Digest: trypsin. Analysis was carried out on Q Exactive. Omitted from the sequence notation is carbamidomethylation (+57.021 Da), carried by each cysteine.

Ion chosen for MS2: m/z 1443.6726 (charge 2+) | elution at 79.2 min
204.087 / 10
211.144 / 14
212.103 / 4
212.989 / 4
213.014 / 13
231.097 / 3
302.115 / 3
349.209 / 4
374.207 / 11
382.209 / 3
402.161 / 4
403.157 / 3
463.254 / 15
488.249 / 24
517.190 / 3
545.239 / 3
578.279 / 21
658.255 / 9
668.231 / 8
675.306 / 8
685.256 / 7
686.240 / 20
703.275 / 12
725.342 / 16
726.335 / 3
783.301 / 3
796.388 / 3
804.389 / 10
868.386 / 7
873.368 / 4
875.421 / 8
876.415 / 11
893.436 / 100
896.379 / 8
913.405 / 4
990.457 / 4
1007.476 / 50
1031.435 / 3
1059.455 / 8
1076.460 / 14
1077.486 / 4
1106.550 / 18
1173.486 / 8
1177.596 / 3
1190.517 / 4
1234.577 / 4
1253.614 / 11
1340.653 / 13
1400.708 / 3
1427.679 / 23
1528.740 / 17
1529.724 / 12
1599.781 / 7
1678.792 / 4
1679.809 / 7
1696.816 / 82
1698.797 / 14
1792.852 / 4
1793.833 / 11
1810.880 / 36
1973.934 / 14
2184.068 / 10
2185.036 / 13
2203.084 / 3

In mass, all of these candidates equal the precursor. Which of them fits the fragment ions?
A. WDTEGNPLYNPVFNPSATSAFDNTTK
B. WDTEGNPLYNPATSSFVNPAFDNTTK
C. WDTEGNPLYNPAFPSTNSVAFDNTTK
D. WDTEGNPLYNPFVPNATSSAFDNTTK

Selected: B, WDTEGNPLYNPATSSFVNPAFDNTTK. b and y ions matched: 16 for A, 23 for B, 17 for C and 16 for D.

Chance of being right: 90%
Peak annotations:
m/z 211.144: internal-PL
m/z 212.103: internal-NP
m/z 231.097: internal-TE
m/z 302.115: b2
m/z 349.209: y3
m/z 374.207: internal-PLY
m/z 382.209: internal-GNPL
m/z 402.161: internal-TEGN
m/z 403.157: b3
m/z 463.254: y4
m/z 488.249: internal-NPLY
m/z 545.239: internal-PAFDN
m/z 578.279: y5
m/z 685.256: b6-H2O
m/z 686.240: b6-NH3
m/z 703.275: b6
m/z 725.342: y6
m/z 783.301: b7-NH3
m/z 796.388: y7
m/z 875.421: y8-H2O
m/z 876.415: y8-NH3
m/z 893.436: y8
m/z 896.379: b8-NH3
m/z 913.405: b8
m/z 990.457: y9-NH3
m/z 1007.476: y9
m/z 1059.455: b9-NH3
m/z 1076.460: b9
m/z 1106.550: y10
m/z 1173.486: b10-NH3
m/z 1190.517: b10
m/z 1253.614: y11
m/z 1340.653: y12
m/z 1427.679: y13
m/z 1528.740: y14
m/z 1599.781: y15
m/z 1678.792: y16-H2O
m/z 1679.809: y16-NH3
m/z 1696.816: y16
m/z 1792.852: y17-H2O
m/z 1793.833: y17-NH3
m/z 1810.880: y17
m/z 1973.934: y18
m/z 2184.068: y20